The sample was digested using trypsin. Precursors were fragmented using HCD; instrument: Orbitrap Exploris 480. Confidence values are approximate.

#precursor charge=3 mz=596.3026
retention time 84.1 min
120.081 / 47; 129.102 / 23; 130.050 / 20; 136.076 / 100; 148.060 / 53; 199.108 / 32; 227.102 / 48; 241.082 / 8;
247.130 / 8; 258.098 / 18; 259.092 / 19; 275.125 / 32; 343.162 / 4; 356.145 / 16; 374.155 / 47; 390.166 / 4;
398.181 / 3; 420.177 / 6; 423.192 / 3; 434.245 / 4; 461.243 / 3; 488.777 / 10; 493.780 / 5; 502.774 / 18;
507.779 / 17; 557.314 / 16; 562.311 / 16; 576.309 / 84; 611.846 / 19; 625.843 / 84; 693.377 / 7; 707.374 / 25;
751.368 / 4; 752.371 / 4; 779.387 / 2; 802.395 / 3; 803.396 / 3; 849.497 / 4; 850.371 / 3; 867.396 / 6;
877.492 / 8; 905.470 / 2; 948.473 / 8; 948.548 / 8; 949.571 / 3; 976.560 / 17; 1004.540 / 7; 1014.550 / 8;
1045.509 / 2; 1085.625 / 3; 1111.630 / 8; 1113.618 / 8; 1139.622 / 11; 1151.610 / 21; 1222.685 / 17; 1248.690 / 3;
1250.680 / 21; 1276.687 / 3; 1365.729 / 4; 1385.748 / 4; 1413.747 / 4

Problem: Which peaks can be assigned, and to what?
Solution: [(148.06, "y1 +E"), (374.16, "y3 +PE"), (275.13, "b2 +HH"), (707.37, "b5 +YLR"), (1004.54, "b8 +PSL"), (502.77, "b8++"), (1151.61, "b9 +F"), (576.31, "b9++"), (1250.68, "b10 +V"), (625.84, "b10++"), (1413.75, "b11 +Y"), (130.05, "y1-H2O"), (259.09, "y2-H2O"), (356.15, "y3-H2O"), (420.18, "b3-H2O"), (247.13, "a2"), (1222.69, "a10"), (1385.75, "a11"), (199.11, "int PE-CO"), (227.10, "int PE"), (390.17, "int YPE"), (120.08, "imm(F)"), (136.08, "imm(Y)")]

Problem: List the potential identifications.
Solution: HHYLRPSLFVYPEE - firm

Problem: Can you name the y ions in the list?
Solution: y1 and y3.